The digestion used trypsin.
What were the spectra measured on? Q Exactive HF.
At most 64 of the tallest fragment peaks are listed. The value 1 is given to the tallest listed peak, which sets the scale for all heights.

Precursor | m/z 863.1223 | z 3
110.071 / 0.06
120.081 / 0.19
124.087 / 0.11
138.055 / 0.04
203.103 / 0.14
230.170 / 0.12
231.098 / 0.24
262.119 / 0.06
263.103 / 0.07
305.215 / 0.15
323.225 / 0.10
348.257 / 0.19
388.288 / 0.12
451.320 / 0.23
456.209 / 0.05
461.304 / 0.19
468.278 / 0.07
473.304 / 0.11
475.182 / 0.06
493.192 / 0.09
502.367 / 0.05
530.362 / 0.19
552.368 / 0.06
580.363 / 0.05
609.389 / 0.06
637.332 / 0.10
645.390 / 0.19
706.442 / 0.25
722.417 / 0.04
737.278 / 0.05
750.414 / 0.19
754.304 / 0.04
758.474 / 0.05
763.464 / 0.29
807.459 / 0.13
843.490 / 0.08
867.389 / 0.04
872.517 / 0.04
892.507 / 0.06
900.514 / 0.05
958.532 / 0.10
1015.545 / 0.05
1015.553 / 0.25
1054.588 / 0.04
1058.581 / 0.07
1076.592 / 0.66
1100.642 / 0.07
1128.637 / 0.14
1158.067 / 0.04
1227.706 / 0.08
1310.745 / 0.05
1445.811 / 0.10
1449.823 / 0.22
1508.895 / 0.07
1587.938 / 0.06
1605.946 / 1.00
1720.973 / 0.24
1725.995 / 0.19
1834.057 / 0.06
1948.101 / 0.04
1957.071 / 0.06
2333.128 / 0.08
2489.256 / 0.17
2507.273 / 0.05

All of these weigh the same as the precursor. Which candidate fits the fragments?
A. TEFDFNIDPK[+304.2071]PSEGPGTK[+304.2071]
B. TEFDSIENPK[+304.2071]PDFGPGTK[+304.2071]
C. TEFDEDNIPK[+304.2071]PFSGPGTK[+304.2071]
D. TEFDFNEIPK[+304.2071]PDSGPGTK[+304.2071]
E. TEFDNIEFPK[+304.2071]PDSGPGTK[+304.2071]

The answer is A.

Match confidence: very strong
Assigned peaks:
120.08  imm. F
203.10  a2
231.10  b2
262.12  int. FN
263.10  int. FD
305.22  cleaved tag
451.32  y1
475.18  b4-H2O
493.19  b4
502.37  int. PK[+304.2071]-CO
530.36  int. PK[+304.2071]
552.37  y2
609.39  y3
645.39  int. DPK[+304.2071]
706.44  y4
737.28  b6-NH3
754.30  b6
758.47  int. IDPK[+304.2071]
763.46  y5
843.49  int. PK[+304.2071]PSE
867.39  b7
892.51  y6
900.51  int. PK[+304.2071]PSEG
1058.58  y8-H2O
1076.59  y8
1508.90  y9
1587.94  y10-H2O
1605.95  y10
1720.97  y11
1834.06  y12
1948.10  y13